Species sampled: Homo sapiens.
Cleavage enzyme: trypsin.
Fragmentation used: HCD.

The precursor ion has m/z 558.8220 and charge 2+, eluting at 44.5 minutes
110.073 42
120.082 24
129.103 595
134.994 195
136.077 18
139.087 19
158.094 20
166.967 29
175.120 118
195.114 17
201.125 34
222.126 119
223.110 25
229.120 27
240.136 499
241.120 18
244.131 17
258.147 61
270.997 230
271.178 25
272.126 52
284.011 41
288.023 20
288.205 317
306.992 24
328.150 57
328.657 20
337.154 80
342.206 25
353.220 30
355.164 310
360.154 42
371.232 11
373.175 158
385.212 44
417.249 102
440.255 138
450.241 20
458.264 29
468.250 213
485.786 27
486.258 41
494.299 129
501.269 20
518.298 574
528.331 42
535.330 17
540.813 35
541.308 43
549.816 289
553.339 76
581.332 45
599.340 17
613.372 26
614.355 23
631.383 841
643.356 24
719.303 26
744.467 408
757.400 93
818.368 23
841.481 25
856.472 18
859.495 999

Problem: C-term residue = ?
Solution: That is arginine (R).

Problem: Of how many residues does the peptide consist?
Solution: The peptide has 9 residues.

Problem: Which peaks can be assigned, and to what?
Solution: 175.120: y1 | 288.205: y2 | 417.249: y3 | 518.298: y4 | 631.383: y5 | 744.467: y6 | 859.495: y7 | 494.299: y8^2+ | 258.147: b2 | 373.175: b3 | 486.258: b4 | 599.340: b5 | 158.094: y1-NH3 | 271.178: y2-NH3 | 501.269: y4-NH3 | 613.372: y5-H2O | 614.355: y5-NH3 | 841.481: y7-H2O | 485.786: y8-NH3^2+ | 240.136: b2-H2O | 241.120: b2-NH3 | 355.164: b3-H2O | 468.250: b4-H2O | 581.332: b5-H2O | 458.264: a4 | 549.816: p-H2O^2+ | 201.125: int DI-CO | 229.120: int DI | 244.131: int KD | 342.206: int DIL

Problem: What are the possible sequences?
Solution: {"EKDILTELR": "secure"}

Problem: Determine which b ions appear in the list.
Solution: b2, b3, b4 and b5.

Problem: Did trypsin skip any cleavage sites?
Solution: The chain stayed uncut after K2, which makes 1.

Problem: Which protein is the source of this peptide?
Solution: E3 ubiquitin-protein ligase TRIM69 (TRIM69, Q86WT6), residues 218 to 226.

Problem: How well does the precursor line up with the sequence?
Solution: With a calculated m/z of 558.8166, the error comes to +9.7 ppm.